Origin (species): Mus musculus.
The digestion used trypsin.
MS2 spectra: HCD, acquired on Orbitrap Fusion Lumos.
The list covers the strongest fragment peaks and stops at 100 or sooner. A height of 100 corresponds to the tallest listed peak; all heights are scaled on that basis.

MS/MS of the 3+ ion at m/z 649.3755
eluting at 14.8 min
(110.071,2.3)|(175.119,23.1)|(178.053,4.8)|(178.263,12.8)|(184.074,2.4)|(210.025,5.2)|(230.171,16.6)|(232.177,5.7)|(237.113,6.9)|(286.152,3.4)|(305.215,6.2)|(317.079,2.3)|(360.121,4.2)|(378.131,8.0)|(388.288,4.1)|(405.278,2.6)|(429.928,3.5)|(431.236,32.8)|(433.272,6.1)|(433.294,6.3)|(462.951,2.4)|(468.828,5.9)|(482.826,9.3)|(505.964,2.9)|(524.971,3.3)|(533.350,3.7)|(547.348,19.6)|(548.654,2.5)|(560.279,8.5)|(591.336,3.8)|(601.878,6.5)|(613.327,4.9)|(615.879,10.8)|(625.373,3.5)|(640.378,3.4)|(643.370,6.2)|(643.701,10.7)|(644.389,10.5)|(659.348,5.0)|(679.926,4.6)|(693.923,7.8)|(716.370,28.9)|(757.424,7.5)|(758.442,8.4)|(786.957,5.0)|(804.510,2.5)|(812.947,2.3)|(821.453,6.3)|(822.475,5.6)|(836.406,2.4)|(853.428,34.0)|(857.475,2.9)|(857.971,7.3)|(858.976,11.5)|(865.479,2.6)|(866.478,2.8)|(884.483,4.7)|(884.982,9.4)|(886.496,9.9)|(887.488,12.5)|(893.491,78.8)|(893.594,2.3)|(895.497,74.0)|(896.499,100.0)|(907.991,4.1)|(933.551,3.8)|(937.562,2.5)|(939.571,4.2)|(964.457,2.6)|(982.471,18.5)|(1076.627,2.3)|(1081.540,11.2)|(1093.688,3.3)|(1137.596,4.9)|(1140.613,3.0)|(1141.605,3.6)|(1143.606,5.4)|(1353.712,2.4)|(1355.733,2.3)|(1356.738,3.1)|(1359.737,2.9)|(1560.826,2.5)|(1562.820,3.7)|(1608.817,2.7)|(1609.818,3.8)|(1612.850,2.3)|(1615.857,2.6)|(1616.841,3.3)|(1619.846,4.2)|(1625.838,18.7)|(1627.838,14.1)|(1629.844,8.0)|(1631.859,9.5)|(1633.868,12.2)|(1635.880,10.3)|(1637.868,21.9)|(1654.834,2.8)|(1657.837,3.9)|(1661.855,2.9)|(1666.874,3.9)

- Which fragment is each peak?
  110.071 is imm H, 175.119 is y1, 286.152 is y2-NH3, 305.215 is whole tag, 405.278 is a1, 431.236 is y4, 433.272 is b1, 433.294 is b2²⁺, 482.826 is b3²⁺, 547.348 is b4²⁺, 560.279 is y5, 615.879 is b5²⁺, 643.370 is prec-H2O³⁺, 643.701 is prec-NH3³⁺, 644.389 is b6²⁺, 659.348 is y6, 693.923 is b7²⁺, 716.370 is y7, 757.424 is y11²⁺, 758.442 is b8²⁺, 786.957 is b9²⁺, 822.475 is b10²⁺, 836.406 is y8-NH3, 853.428 is y8, 886.496 is b11²⁺, 964.457 is y9-H2O, 982.471 is y9, 1081.540 is y10, 1093.688 is b4

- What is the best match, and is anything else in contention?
  (+304.21)-QK(+304.21)VEHGVEGAQR, secure

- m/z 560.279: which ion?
  mz=560.279; ion=y5; description=the last 5 residues (EGAQR), charge 1+

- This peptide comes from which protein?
  Junctophilin-2 (Jph2, Q9ET78), residues 358 to 369.

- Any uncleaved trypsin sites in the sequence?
  1: after K2.